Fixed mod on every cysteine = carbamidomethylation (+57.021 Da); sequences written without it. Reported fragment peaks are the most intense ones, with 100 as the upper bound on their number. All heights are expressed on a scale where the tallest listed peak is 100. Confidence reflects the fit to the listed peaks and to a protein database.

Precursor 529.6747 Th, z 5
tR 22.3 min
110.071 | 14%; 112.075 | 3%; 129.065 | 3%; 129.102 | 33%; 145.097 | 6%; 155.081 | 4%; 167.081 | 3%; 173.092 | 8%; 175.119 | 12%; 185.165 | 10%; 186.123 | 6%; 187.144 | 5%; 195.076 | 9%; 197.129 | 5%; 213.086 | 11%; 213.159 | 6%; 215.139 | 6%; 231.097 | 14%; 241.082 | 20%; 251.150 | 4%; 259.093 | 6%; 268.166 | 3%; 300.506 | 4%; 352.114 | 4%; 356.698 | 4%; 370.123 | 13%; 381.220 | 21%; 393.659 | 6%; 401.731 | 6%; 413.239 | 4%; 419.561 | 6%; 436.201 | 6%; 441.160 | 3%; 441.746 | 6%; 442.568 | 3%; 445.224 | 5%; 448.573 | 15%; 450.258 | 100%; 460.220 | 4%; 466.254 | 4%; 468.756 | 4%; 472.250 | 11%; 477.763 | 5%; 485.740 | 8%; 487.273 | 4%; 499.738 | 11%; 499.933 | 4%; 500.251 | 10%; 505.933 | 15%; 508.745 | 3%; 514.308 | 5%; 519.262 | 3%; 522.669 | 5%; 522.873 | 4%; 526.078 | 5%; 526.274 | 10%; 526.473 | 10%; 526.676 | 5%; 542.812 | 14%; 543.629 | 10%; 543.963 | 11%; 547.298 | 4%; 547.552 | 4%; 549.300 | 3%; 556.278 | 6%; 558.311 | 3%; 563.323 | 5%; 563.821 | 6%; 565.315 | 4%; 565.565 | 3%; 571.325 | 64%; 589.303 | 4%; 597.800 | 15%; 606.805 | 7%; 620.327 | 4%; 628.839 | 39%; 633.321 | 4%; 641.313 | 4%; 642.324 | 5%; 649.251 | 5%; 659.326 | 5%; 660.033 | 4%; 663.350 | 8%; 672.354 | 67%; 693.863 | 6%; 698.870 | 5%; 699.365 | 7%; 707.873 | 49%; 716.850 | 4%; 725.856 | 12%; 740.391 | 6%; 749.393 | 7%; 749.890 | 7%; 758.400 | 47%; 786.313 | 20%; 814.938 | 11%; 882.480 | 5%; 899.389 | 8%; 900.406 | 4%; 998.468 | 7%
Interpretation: EEEAAHHLVLTASDGGKPPRSSTVR
Chance of being right: 99%
Modifications: none | Chemical formula: C111H182N36O39 | Monoisotopic mass: 2643.3365 Da | Intensity explained: 76% | Bonds covered: 14 of 24 | Observed mass: 2643.337 Da
Ion assignments:
| m/z | ion |
|---|---|
| 110.071 | H immonium |
| 145.097 | int. TA-CO |
| 155.081 | int. TA-H2O |
| 173.092 | int. TA |
| 175.119 | y1 |
| 185.165 | int. LV-CO |
| 186.123 | int. GK |
| 187.144 | int. LT-CO |
| 197.129 | int. LT-H2O |
| 213.159 | int. LV |
| 215.139 | int. LT |
| 231.097 | a2 |
| 241.082 | b2-H2O |
| 251.150 | int. HL |
| 259.093 | b2 |
| 300.506 | y8+++ |
| 370.123 | b3-H2O |
| 381.220 | y11+++ |
| 393.659 | b7-H2O++ |
| 401.731 | y7++ |
| 419.561 | y12+++ |
| 441.160 | b4-H2O |
| 441.746 | y8-NH3++ |
| 448.573 | y13+++ |
| 450.258 | y8++ |
| 472.250 | y14+++ |
| 499.738 | b9-H2O++ |
| 505.933 | y15+++ |
| 508.745 | b9++ |
| 514.308 | y9++ |
| 526.078 | precursor-H2O^5 |
| 526.274 | precursor-NH3^5 |
| 526.473 | precursor-NH3^5 isotope |
| 526.676 | precursor-NH3^5 2nd isotope |
| 542.812 | y10++ |
| 543.629 | y16+++ |
| 543.963 | y16+++ isotope |
| 549.300 | y5 |
| 556.278 | b10-H2O++ |
| 571.325 | y11++ |
| 606.805 | b11-H2O++ |
| 620.327 | y12-NH3++ |
| 628.839 | y12++ |
| 642.324 | b12-H2O++ |
| 660.033 | y19+++ |
| 663.350 | y13-H2O++ |
| 672.354 | y13++ |
| 698.870 | y14-H2O++ |
| 699.365 | y14-H2O++ isotope |
| 707.873 | y14++ |
| 749.393 | y15-H2O++ |
| 749.890 | y15-NH3++ |
| 758.400 | y15++ |
| 786.313 | b7-H2O |
| 814.938 | y16++ |
| 882.480 | y8-NH3 |
| 998.468 | b9-H2O |

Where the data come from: Experimental condition: run type: standard. Fragment ions were generated by HCD. Source: synthetic peptides.